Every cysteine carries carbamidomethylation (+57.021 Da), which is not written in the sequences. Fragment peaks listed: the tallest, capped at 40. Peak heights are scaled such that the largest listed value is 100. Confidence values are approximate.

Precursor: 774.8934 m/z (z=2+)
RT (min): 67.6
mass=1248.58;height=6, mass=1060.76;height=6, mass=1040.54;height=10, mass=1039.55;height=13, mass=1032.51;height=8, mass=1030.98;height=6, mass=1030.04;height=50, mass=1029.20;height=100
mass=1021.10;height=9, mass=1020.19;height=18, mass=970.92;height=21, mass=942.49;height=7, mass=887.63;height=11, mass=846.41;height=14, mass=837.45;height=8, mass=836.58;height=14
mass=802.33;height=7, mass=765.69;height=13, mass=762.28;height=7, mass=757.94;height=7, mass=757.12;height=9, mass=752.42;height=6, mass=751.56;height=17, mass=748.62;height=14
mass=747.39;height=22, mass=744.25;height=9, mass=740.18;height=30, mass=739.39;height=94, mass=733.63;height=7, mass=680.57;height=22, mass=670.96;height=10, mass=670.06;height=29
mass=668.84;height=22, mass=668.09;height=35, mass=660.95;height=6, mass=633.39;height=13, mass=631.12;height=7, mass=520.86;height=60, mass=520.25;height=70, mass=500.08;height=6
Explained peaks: 500.08 b(5)-NH3+ | 633.39 y(5)+ | 747.39 y(6)+ | 765.69 p-H2O++ | 802.33 b(7)+ | 846.41 y(7)+ | 1032.51 y(8)+ | 1248.58 y(10)+
Sequence: NSVDTWVNPTLFR
Conf.: strong, 90%
Chemical formula: C70H105N19O21 | Theoretical neutral mass: 1547.7732 Da | Bonds covered: 5 of 12 | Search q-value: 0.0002 | Neutral mass: 1547.772 Da | Stretches of unproven order: N1-V3, D4-T5, P9-R13

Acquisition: Protein cleavage by trypsin. Fragmented using CID. MS2 resolution: low (0.5 m/z tolerance).